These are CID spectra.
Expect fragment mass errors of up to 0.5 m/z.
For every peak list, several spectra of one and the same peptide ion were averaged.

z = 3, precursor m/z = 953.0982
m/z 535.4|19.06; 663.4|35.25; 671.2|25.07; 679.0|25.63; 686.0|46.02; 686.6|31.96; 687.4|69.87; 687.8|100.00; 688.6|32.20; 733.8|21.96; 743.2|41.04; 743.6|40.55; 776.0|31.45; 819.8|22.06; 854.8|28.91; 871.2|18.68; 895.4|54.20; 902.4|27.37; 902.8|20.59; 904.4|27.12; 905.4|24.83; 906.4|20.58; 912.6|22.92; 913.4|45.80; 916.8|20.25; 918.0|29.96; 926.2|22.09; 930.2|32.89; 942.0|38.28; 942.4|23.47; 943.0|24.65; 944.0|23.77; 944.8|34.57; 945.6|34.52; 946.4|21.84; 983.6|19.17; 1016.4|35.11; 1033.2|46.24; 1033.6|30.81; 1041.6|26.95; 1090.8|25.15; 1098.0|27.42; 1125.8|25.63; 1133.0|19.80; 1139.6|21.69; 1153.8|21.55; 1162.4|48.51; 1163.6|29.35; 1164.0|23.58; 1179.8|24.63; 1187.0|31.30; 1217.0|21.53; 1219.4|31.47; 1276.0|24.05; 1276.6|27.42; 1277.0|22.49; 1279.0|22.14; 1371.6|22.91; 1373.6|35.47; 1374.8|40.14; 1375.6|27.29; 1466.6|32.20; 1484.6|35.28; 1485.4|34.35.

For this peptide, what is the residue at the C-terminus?
Lysine [K].

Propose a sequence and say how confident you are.
ESHMSENC(+57.02)PALDLPGSVQELQDLC(+57.02)K
Probability correct: 99%

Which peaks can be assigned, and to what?
  663.4 y5
  686.0 b12^2
  687.8 y12^2
  733.8 b13-18^2
  743.2 b13^2
  743.6 y13^2
  776.0 y6
  819.8 b15^2
  942.0 y17^2
  1033.2 y8
  1041.6 b19^2
  1098.0 b20^2
  1162.4 b21^2
  1187.0 y21^2
  1219.4 y10 or b22^2
  1276.0 b23^2
  1276.6 y11
  1371.6 b12
  1373.6 y12
  1484.6 b13
  1485.4 b13 iso1

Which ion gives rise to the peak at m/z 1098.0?
The signal at m/z 1098.0 corresponds to b20^2, namely the first 20 residues (ESHMSENCPALDLPGSVQEL), charge 2+.

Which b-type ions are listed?
b12, b13, b15, b19, b20, b21 and b23.

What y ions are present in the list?
y5, y6, y8, y11, y12, y13, y17 and y21.